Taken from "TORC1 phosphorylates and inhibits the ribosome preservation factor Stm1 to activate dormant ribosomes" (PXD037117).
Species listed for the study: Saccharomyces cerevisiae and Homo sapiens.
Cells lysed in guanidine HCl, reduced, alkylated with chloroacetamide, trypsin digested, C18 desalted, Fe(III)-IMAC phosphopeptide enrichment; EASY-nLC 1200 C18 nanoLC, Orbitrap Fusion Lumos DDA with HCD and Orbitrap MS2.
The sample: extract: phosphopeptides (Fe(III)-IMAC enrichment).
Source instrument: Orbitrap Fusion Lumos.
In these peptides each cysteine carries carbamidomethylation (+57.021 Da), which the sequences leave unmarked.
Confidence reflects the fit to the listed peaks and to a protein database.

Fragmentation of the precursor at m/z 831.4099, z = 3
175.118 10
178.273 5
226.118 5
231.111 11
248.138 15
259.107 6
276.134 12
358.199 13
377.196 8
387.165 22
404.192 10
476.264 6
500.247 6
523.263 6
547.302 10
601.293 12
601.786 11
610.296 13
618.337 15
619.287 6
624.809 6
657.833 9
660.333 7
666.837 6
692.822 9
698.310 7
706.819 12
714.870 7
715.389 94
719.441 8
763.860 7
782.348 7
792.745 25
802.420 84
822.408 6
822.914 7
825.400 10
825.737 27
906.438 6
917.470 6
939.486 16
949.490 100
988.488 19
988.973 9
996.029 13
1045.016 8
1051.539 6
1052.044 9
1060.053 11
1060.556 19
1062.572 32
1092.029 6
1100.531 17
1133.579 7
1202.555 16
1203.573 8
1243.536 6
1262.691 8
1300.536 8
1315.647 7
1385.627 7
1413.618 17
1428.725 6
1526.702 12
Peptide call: QFQLFQRDS[+79.9663]SLLFSPAAVAMR 75%; else QFQLFQRDSS[+79.9663]LLFSPAAVAMR 20%
Same sequence; the site is what is uncertain.
Assigned peaks, taking the likeliest candidate:
175.118 → y1+
248.138 → a2+
259.107 → b2-NH3+
276.134 → b2+
358.199 → y7++
377.196 → y3+
387.165 → b3-NH3+
404.192 → b3+
476.264 → y4+
500.247 → b4-NH3+
523.263 → b8-H2O++
547.302 → y5+
610.296 → b10-H3PO4++
618.337 → y6+
666.837 → b11-H3PO4++
706.819 → b11-H2O++
715.389 → y7+
763.860 → b12-NH3++
802.420 → y8+
825.400 → p-H2O+++
825.737 → p-NH3+++
939.486 → y17-H3PO4++
949.490 → y9+
996.029 → y18-H3PO4++
1045.016 → y18++
1060.053 → y19-H3PO4++
1060.556 → y19-H3PO4++ isotope
1062.572 → y10+
1100.531 → y19-NH3++
1262.691 → y12+
1300.536 → b10-NH3+
1413.618 → b11-NH3+
1526.702 → b12-NH3+